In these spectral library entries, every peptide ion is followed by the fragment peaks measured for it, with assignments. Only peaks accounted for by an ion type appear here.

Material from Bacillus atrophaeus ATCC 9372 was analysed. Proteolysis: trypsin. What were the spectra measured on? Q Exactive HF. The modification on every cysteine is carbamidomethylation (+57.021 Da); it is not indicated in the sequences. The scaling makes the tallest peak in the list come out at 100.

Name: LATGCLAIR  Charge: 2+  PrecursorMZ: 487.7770
mz[74.060]=8 immonium T
mz[86.097]=100 immonium L/I
mz[131.081]=3 int. TG-CO
mz[133.043]=5 immonium C(cam)
mz[145.096]=2 int. AT-CO
mz[157.133]=44 a2
mz[158.092]=4 y1-NH3
mz[159.076]=3 int. TG
mz[173.092]=4 int. AT
mz[175.119]=21 y1
mz[185.129]=28 b2
mz[218.058]=2 int. GC
mz[271.176]=3 y2-NH3
mz[286.176]=2 b3
mz[288.204]=8 y2
mz[316.680]=5 y5++
mz[319.104]=3 int. TGC
mz[359.241]=13 y3
mz[386.709]=5 y7-H2O++
mz[395.716]=2 y7++
mz[422.229]=12 y8-H2O++
mz[472.323]=15 y4
mz[478.771]=3 precursor-H2O++
mz[632.355]=12 y5
mz[689.375]=24 y6
mz[790.424]=42 y7
mz[843.447]=3 y8-H2O
mz[861.458]=12 y8
P(correct): 0.99

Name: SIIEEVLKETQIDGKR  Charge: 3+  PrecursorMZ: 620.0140
mz[173.128]=100 a2
mz[175.119]=19 y1
mz[201.123]=54 b2
mz[215.138]=14 int. IE-CO
mz[229.117]=6 int. EV
mz[243.133]=18 int. IE
mz[259.093]=7 int. EE
mz[358.160]=9 int. EEV
mz[360.234]=24 y3
mz[372.175]=15 int. IEE
mz[443.246]=6 b4
mz[471.240]=9 int. IEEV
mz[475.261]=14 y4
mz[537.796]=16 y9++
mz[553.303]=6 y14+++
mz[588.344]=12 y5
mz[594.341]=19 y10++
mz[643.872]=15 y11++
mz[708.396]=29 y12++
mz[716.401]=9 y6
mz[763.912]=12 y13-H2O++
mz[772.918]=39 y13++
mz[817.451]=23 y7
mz[820.941]=6 y14-NH3++
mz[829.458]=66 y14++
mz[928.474]=5 y8-H2O
mz[946.492]=28 y8
mz[1057.552]=8 y9-NH3
mz[1074.581]=39 y9
mz[1187.680]=16 y10
P(correct): 0.99